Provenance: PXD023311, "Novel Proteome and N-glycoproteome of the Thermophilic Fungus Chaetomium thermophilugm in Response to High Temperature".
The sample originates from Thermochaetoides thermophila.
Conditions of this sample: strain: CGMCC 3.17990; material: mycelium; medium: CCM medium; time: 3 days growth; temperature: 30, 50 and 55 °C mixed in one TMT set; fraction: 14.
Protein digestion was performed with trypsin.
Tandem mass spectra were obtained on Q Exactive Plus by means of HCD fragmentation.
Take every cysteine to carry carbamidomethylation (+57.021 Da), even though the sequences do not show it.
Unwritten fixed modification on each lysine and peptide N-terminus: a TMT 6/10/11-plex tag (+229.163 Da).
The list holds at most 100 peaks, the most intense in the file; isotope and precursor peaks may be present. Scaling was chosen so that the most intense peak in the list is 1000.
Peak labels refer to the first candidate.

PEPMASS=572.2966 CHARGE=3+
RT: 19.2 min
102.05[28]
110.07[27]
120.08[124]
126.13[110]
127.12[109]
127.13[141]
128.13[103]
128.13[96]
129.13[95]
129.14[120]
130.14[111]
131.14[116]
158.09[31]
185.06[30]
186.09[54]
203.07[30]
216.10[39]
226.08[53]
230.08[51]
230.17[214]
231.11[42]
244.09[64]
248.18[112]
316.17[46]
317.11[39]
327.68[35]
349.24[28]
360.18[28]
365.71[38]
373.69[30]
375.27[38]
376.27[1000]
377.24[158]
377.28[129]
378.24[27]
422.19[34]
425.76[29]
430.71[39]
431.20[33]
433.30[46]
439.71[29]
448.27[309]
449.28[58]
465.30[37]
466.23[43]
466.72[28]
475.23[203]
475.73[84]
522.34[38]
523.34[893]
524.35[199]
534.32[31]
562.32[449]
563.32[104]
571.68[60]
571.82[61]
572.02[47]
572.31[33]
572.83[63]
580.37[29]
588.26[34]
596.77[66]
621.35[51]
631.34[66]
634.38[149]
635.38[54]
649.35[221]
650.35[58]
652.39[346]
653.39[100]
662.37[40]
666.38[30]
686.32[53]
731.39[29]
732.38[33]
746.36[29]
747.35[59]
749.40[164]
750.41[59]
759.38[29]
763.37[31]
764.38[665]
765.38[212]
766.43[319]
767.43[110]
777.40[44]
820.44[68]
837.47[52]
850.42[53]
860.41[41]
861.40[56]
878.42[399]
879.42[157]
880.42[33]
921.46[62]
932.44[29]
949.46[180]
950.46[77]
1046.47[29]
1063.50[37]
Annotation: Imm-E = 102.05, Imm-F = 120.08, reporter ion = 126.13, reporter ion = 127.12, reporter ion = 127.13, reporter ion = 128.13, reporter ion = 128.13, reporter ion = 129.13, reporter ion = 129.14, reporter ion = 130.14, reporter ion = 131.14, internal-AN-CO = 158.09, internal-SD-H2O = 185.06, internal-AN = 186.09, internal-SD = 203.07, internal-NE-CO = 216.10, internal-NE-H2O = 226.08, internal-DN = 230.08, cleaved tag = 230.17, internal-NE = 244.09, internal-NSD = 317.11, a1 = 349.24, y1 = 376.27, b1 = 377.24, y1 M+1 = 377.28, b1 M+1 = 378.24, b2 = 448.27, b2 M+1 = 449.28, y2 = 523.34, y2 M+1 = 524.35, a3 = 534.32, b3 = 562.32, b3 M+1 = 563.32, a4 = 621.35, b4-H2O = 631.34, y3-H2O = 634.38, y3-H2O M+1 = 635.38, b4 = 649.35, b4 M+1 = 650.35, y3 = 652.39, y3 M+1 = 653.39, b5-H2O = 746.36, b5-NH3 = 747.35, y4-NH3 = 749.40, y4-NH3 M+1 = 750.41, b5 = 764.38, b5 M+1 = 765.38, y4 = 766.43, y4 M+1 = 767.43, y5-NH3 = 820.44, y5 = 837.47, a6 = 850.42, b6-H2O = 860.41, b6-NH3 = 861.40, b6 = 878.42, b6 M+1 = 879.42, b6 M+2 = 880.42, a7 = 921.46, b7 = 949.46, b7 M+1 = 950.46, b8-NH3 = 1046.47, b8 = 1063.50
Match: FANSDNANEFK (almost certain, 99%)
Calculated monoisotopic mass: 1713.8728 Da
Precursor error: -2.8 ppm
Protein: Ran-specific GTPase-activating protein 1-like protein (CTHT_0026550, G0S6K6)
Measured neutral mass: 1713.868 Da